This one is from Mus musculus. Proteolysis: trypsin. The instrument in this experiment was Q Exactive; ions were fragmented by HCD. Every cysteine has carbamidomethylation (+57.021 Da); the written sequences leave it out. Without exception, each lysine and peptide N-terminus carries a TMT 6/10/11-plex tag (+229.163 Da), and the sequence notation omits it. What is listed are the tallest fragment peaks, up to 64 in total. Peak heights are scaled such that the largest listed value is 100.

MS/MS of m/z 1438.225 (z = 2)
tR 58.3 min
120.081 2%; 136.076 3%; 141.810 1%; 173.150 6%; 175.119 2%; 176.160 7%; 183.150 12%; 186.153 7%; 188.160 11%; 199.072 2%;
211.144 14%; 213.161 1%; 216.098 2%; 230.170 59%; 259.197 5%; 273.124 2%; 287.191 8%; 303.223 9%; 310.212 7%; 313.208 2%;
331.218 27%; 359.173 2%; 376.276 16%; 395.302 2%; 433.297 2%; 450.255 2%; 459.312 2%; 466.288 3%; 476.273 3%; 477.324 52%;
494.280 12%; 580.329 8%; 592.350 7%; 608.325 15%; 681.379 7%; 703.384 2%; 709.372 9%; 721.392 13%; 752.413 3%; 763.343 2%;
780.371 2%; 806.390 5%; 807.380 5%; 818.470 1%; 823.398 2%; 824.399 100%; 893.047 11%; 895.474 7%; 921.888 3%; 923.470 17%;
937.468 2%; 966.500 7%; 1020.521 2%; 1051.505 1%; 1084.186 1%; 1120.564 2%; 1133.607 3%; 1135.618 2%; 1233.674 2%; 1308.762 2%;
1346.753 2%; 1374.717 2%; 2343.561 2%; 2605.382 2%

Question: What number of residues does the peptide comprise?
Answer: A total of 21 residues.

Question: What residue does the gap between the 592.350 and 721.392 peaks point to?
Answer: Gap: 129.042 | Match: glutamate (E) | Residue mass: 129.043

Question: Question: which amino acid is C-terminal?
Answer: Lysine [K].

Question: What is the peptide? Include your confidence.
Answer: TYNTDVPLVLMNSFNTDEDTK, firm, 99%

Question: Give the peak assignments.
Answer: immonium F (120.081), immonium Y (136.076), internal PL-CO (183.150), internal PL (211.144), internal LV (213.161), internal NT (216.098), intact tag (230.170), a_1 (303.223), internal VPL (310.212), b_1 (331.218), internal LMN (359.173), y_1 (376.276), y_2-H2O (459.312), a_2 (466.288), b_2-H2O (476.273), y_2 (477.324), b_2 (494.280), a_3 (580.329), y_3 (592.350), b_3 (608.325), a_4 (681.379), y_4-H2O (703.384), b_4 (709.372), y_4 (721.392), b_5-H2O (806.390), b_5-NH3 (807.380), b_5 (824.399), a_6 (895.474), b_6 (923.470), y_6 (937.468), b_7 (1020.521), y_7 (1051.505), b_8 (1133.607)

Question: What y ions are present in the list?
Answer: y1, y2, y3, y4, y6 and y7.

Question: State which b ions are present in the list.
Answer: b1, b2, b3, b4, b5, b6, b7 and b8.